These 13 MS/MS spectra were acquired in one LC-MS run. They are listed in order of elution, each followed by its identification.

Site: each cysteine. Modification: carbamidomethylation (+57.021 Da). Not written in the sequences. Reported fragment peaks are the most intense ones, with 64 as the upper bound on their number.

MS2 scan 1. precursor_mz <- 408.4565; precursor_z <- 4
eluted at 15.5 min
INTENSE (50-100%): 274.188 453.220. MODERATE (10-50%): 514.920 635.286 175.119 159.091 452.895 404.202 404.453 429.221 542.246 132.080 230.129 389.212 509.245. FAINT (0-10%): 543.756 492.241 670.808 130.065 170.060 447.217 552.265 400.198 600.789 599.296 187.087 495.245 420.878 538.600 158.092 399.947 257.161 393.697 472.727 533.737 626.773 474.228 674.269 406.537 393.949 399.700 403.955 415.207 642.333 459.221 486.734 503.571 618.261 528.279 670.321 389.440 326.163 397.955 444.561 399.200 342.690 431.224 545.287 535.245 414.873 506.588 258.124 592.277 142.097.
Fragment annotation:
ion	m/z
y1 +R	175.12
y2 +V	274.19
y3 +D	389.21
y7^2	474.23
y9^3 +NR	406.54
b2 +AW	258.12
b5^2 +RNR	342.69
b7^2 +CQ	486.73
b8^2 +N	543.76
b9^3 +R	414.87
b10^3 +D	453.22
y1-NH3	158.09
y2-NH3	257.16
y5-NH3	642.33
y9-NH3^2	600.79
b8-NH3^2	535.25
b10-H2O^2	670.32
b10-NH3^2	670.81
a2	230.13
parent-H2O^4	403.96
parent-NH3^4	404.20
W immonium	159.09
parent-NH3^4 13C	404.45
b9^3 13C	415.21
Top candidate: AWRNRCQNRDVR
Match confidence: secure

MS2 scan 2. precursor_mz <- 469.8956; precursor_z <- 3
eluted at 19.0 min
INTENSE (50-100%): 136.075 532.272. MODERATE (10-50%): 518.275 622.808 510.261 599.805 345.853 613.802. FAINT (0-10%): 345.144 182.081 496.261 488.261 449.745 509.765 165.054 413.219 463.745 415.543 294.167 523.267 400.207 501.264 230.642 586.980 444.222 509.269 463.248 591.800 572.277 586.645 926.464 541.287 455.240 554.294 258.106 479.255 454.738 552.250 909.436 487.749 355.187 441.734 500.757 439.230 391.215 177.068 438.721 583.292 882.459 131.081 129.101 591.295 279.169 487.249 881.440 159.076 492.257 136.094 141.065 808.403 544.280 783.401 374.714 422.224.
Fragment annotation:
ion	m/z
y1 +Y	182.08
y2 +Y	345.14
b2 +GT	159.08
b4 +ER	444.22
b5 +Q	572.28
b7^2 +PR	413.22
b8^2 +T	463.75
b9^2 +H	532.27
b10^2 +Y	613.80
b2-H2O	141.07
b7-NH3	808.40
b8-H2O^2	454.74
b9-H2O^2	523.27
a2	131.08
a5	544.28
Y immonium	136.08
b8-H2O^2 13C	455.24
Top candidate: GTERQPRTHYY
Match confidence: secure

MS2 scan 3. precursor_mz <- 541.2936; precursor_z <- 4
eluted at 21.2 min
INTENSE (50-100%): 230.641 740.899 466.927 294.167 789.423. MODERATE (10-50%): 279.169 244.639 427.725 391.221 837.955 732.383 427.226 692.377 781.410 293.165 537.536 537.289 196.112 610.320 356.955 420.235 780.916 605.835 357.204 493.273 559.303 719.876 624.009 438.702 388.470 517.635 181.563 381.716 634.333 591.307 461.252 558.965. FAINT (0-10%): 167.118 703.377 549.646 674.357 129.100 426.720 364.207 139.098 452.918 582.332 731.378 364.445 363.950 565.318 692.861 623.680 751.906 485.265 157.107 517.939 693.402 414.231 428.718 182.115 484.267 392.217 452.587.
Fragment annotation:
ion	m/z
y11^2	692.38
y12^2 +P	740.90
y13^2 +P	789.42
y14^2 +P	837.96
y14^3	558.97
y16^3 +PP	623.68
b2 +RH	294.17
b3 +P	391.22
b3^2	196.11
b4^2 +P	244.64
b5^2 +P	293.17
y5-NH3	565.32
y10-NH3^2	610.32
y12-NH3^2	732.38
y13-NH3^2	780.92
y14^3 13C	559.30
y16^3 13C	624.01
Top candidate: RHPPPPPFQNQQRPPRRG
Match confidence: probable

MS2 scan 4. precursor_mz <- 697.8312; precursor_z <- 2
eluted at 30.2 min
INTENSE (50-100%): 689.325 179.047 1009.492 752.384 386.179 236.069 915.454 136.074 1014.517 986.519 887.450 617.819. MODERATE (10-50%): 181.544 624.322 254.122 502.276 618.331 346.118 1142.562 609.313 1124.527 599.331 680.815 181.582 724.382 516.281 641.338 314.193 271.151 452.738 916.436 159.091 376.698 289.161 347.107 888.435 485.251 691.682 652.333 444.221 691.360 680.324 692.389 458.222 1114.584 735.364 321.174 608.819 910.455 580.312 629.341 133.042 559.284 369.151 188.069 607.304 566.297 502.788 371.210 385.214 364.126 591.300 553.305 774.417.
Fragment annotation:
ion	m/z
y1 +C	179.05
y2 +G	236.07
y3 +Q	364.13
y8	1009.49
y9 +D	1124.53
b2 +NR	271.15
b3 +D	386.18
b4 +V	485.25
b5 +R	641.34
b5^2	321.17
b6^2 +Q	385.21
b8^2 +YV	516.28
b9^2 +Q	580.31
b10^2 +G	608.82
y3-H2O	346.12
y3-NH3	347.11
b2-NH3	254.12
b3-NH3	369.15
b5-NH3	624.32
b6-NH3	752.38
b6-NH3^2	376.70
b7-NH3	915.45
b7-NH3^2	458.22
b8-NH3	1014.52
b9-NH3	1142.56
parent-NH3^2	689.33
C(cam) immonium	133.04
Y immonium	136.07
Top candidate: NRDVRQYVQGC
Match confidence: secure

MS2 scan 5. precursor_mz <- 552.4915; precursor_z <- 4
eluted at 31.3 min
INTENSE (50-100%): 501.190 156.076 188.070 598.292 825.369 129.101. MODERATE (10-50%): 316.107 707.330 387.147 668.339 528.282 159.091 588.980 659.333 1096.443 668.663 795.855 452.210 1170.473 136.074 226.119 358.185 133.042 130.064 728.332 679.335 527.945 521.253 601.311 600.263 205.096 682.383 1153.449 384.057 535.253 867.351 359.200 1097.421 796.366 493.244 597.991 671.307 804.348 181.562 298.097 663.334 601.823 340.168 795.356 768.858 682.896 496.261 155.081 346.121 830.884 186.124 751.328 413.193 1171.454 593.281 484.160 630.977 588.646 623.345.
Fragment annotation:
ion	m/z
y1 +H	156.08
y2 +C	316.11
y3 +A	387.15
y4 +N	501.19
y5 +V	600.26
y8 +PGA	825.37
y8^2	413.19
b3 +NSR	358.19
b4 +Y	521.25
b5 +W	707.33
b6 +C	867.35
b8 +ND	1096.44
b9 +G	1153.45
b14^2	804.35
y2-H2O	298.10
y4-NH3	484.16
b3-H2O	340.17
b14-H2O^2	795.36
b14-NH3^2	795.86
a5	679.34
internal PGA	226.12
internal NAC	346.12
C(cam) immonium	133.04
Y immonium	136.07
W immonium	159.09
Top candidate: NSRYWCNDGKTPGAVNACH
Match confidence: secure

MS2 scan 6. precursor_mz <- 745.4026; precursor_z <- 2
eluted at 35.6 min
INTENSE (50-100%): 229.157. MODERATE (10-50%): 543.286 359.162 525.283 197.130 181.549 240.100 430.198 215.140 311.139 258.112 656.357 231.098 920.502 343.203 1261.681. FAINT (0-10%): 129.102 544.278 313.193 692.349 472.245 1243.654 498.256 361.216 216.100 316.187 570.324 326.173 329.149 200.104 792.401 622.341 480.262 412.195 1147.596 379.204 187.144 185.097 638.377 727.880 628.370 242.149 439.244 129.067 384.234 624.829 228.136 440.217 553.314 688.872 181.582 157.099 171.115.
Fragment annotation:
ion	m/z
y2 +PL	229.16
y3 +S	316.19
y7	792.40
y8 +K	920.50
y10 +NL	1147.60
y11^2 +T	624.83
b2 +AG	129.07
b3 +I	242.15
b4 +T	343.20
b6 +NL	570.32
b12	1261.68
b5-NH3	440.22
b12-H2O	1243.65
b12-H2O^2	622.34
Top candidate: AGITNLKKCSTSPL
Match confidence: secure

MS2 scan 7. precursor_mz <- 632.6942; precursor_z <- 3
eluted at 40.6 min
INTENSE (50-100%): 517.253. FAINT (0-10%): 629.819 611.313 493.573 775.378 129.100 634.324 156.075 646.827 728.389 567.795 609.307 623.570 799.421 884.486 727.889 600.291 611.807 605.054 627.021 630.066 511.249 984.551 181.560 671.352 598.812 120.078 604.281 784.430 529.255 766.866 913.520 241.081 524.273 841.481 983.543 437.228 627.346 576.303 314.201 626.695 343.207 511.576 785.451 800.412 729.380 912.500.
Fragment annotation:
ion	m/z
y1 +H	156.08
y5	529.26
y6 +A	600.29
y7 +K	728.39
y8 +A	799.42
y9 +L	912.50
y10 +A	983.54
y13^2 +TEQ	671.35
y14^2 +L	727.89
y15^2 +L	784.43
y17^2 +SI	884.49
b8	913.52
parent-H2O^3	626.70
parent-NH3^3	627.02
Top candidate: KSILLTEQALAKAGKGMH
Match confidence: probable

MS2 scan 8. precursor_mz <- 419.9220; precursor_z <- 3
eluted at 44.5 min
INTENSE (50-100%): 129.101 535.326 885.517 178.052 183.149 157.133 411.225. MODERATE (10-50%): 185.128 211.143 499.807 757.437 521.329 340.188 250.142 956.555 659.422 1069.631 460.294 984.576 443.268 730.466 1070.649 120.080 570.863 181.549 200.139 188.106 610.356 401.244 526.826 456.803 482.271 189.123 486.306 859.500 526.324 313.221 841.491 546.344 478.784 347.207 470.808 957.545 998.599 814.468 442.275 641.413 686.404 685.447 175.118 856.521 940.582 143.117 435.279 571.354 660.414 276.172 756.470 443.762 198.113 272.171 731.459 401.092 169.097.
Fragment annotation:
ion	m/z
y2 +VA	189.12
b2 +LA	185.13
b3 +K	313.22
b4 +F	460.29
b6 +KA	659.42
b7 +P	756.47
b8^2 +L	435.28
b9 +E	998.60
b9^2	499.81
b10 +A	1069.63
b10^2	535.33
b4-H2O	442.28
b4-NH3	443.27
b5-NH3	571.35
b6-H2O	641.41
b10-H2O^2	526.32
a2	157.13
internal PLE	340.19
internal AKF	347.21
internal APLE	411.23
F immonium	120.08
b10-H2O^2 13C	526.83
Top candidate: LAKFKAPLEAVA
Match confidence: secure

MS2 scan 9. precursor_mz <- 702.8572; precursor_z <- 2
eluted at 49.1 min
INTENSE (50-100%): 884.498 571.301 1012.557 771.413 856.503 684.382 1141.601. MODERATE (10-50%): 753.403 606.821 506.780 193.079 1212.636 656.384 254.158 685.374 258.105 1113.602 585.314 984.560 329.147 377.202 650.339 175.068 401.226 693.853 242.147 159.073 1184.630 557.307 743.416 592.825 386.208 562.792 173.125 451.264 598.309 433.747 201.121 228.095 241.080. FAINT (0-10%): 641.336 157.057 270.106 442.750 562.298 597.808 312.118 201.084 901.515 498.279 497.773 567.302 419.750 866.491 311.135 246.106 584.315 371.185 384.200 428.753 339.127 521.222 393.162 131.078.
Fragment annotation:
ion	m/z
y2 +SS	193.08
y4 +EA	393.16
y5 +Q	521.22
b2 +PR	254.16
b3 +F	401.23
b4 +P	498.28
b5 +S	585.31
b6 +V	684.38
b7 +S	771.41
b7^2	386.21
b8 +L	884.50
b8^2	442.75
b9 +Q	1012.56
b9^2	506.78
b10 +E	1141.60
b10^2	571.30
b11 +A	1212.64
b11^2	606.82
b12^2 +S	650.34
y2-H2O	175.07
y3-H2O	246.11
b3-NH3	384.20
b5-H2O	567.30
b7-H2O	753.40
b7-H2O^2	377.20
b8-H2O	866.49
b8-H2O^2	433.75
b9-H2O^2	497.77
b10-H2O^2	562.30
b10-NH3^2	562.79
b11-H2O^2	597.81
b11-NH3^2	598.31
b12-H2O^2	641.34
a6	656.38
a7	743.42
a8	856.50
a9	984.56
a10	1113.60
parent-H2O^2	693.85
internal SL	201.12
internal LQ	242.15
internal QEA-H2O	311.14
internal QEA	329.15
Top candidate: PRFPSVSLQEASS
Match confidence: secure

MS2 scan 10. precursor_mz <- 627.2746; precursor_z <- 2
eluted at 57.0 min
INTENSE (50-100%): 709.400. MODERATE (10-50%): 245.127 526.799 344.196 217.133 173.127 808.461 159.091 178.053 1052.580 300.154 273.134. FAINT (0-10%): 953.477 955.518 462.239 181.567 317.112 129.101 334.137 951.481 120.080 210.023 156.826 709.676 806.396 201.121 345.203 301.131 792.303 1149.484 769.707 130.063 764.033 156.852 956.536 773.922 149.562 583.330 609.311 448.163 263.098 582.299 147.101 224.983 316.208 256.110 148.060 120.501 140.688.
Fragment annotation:
ion	m/z
y1 +E	148.06
y2 +W	334.14
y3 +K	462.24
y6 +CLA	806.40
b2 +NW	301.13
b3 +M(+15.99)	448.16
b6 +CLA	792.30
a2	273.13
W immonium	159.09
Top candidate: NWM(+15.99)CLAKWE
Match confidence: probable
Another precursor seems to contribute: SLPFVPGRVPPS/2 at m/z 626.85, with b2 201.12, y3 300.15, y7 709.40, y8 808.46, y10 1052.58

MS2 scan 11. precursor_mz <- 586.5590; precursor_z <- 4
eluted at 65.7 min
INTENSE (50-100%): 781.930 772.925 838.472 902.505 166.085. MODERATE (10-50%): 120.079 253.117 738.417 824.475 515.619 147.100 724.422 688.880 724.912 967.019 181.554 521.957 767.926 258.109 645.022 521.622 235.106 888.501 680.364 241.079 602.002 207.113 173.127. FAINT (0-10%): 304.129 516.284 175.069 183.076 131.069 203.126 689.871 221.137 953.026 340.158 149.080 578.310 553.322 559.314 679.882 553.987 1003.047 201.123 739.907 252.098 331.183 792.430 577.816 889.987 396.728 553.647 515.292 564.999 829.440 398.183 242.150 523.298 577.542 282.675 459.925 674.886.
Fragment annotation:
ion	m/z
y1 +F	166.09
y2 +S	253.12
b7^2	396.73
b9^2 +PR	523.30
b12^2 +FPS	688.88
b13^2 +V	738.42
b14^2 +S	781.93
b14^3	521.62
b15^2 +L	838.47
b15^3	559.31
b16^2 +Q	902.51
b16^3	602.00
b17^2 +E	967.02
b17^3	645.02
y2-H2O	235.11
b6-H2O^2	331.18
b12-H2O^2	679.88
b12-NH3^2	680.36
b14-H2O^2	772.93
internal LS-CO	173.13
internal LS	201.12
internal QL	242.15
internal QE	258.11
F immonium	120.08
b14^3 13C	521.96
Top candidate: GHRQLSLPRFPSVSLQEASSF
Match confidence: secure

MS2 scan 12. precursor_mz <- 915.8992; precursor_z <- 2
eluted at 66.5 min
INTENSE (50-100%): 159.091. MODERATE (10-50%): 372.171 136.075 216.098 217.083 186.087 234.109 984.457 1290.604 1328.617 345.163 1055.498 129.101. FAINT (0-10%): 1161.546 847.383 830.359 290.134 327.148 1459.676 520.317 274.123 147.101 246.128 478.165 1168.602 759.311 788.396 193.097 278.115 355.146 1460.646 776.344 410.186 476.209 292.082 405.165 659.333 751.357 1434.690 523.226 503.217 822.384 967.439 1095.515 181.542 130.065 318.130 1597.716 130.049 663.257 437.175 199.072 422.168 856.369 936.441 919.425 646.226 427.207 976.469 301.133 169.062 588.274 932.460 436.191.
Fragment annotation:
ion	m/z
y2 +NT	234.11
y8	984.46
y9 +A	1055.50
y11 +CL	1328.62
y12 +M	1459.68
b2 +AN	186.09
b3 +W	372.17
b4 +M	503.22
b5 +C	663.26
b6 +L	776.34
b9 +AKW	1161.55
b10 +E	1290.60
b13 +SGY	1597.72
b14^2 +N	856.37
y2-H2O	216.10
y2-NH3	217.08
y4-H2O	436.19
y4-NH3	437.18
y5-H2O	523.23
y8-NH3	967.44
b2-NH3	169.06
b3-NH3	355.15
b5-NH3	646.23
b6-NH3	759.31
b7-NH3	830.36
b14-H2O^2	847.38
internal CL-CO	246.13
internal CL	274.12
internal YN	278.12
internal WM-CO	290.13
internal MC	292.08
internal NW	301.13
internal WM	318.13
internal CLA	345.16
internal MCL	405.17
internal MCLA	476.21
internal WMC	478.17
Y immonium	136.08
W immonium	159.09
Top candidate: ANWMCLAKWESGYNT
Match confidence: secure

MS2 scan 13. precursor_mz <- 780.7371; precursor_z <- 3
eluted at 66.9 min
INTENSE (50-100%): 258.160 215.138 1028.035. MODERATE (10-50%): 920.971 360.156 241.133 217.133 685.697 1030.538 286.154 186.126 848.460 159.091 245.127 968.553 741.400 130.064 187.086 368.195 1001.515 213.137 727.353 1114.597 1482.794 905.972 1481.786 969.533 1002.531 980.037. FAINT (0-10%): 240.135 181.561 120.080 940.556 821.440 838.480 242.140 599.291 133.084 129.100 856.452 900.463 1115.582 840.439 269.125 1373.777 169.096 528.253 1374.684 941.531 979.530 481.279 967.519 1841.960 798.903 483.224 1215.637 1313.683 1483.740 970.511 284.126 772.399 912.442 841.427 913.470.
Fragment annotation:
ion	m/z
y2 +PV	215.14
y9	1114.60
y10 +T	1215.64
y15^2	848.46
y16^2 +D	905.97
y18^2 +PF	1028.04
b2 +WV	286.15
b13	1482.79
y7-H2O	840.44
y17-H2O^2	970.51
a2	258.16
internal PAA	240.14
internal DPA	284.13
internal PFD	360.16
internal PAAQ	368.20
internal PAAQI	481.28
F immonium	120.08
W immonium	159.09
Top candidate: WVPFDPAAQITKQKWEAEPV
Match confidence: probable

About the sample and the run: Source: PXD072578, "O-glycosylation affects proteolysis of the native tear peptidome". Source organism: Homo sapiens. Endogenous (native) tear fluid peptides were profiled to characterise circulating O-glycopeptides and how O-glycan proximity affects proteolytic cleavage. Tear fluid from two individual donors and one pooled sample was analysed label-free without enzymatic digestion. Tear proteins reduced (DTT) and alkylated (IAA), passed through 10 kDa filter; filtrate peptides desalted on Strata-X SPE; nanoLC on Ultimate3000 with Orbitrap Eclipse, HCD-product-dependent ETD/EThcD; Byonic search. The sample: material: tear fluid; extract: endogenous peptides (10 kDa filtrate). The peptides were measured without protease digestion. The measurements used Orbitrap Eclipse as the mass spectrometer and HCD for fragmentation.